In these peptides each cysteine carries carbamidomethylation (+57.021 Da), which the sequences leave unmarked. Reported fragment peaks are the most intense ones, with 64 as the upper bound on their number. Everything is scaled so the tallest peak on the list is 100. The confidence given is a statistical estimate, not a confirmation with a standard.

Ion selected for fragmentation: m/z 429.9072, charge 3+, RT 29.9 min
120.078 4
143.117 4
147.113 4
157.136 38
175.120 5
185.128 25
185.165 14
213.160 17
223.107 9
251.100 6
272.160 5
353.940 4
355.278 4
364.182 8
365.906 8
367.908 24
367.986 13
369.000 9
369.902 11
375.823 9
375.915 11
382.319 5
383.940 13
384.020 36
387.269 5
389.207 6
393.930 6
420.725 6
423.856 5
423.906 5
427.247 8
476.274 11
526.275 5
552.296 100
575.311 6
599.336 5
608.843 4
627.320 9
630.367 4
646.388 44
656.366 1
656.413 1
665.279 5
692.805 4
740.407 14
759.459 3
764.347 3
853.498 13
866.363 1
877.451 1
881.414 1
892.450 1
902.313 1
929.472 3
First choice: AISYLLTHVDR
Confidence: near certain
Runners-up: none found
Modified residues: none; Elemental formula: C58H94N16O17; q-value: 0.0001
Peak identities:
175.12 → y1
526.28 → y4
627.32 → y5
740.41 → y6
853.50 → y7
427.25 → y7^2
552.30 → y9^2
608.84 → y10^2
185.13 → b2
272.16 → b3
157.14 → a2
423.91 → p-H2O^3

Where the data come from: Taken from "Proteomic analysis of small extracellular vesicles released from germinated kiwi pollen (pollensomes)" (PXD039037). This sample is of Actinidia chinensis origin. Sample conditions: material: extracellular vesicles from pollen; treatment: germinated pollen; medium: germination medium (10% sucrose, boric acid, calcium nitrate). The digest was prepared with trypsin. The instrument was TripleTOF 6600.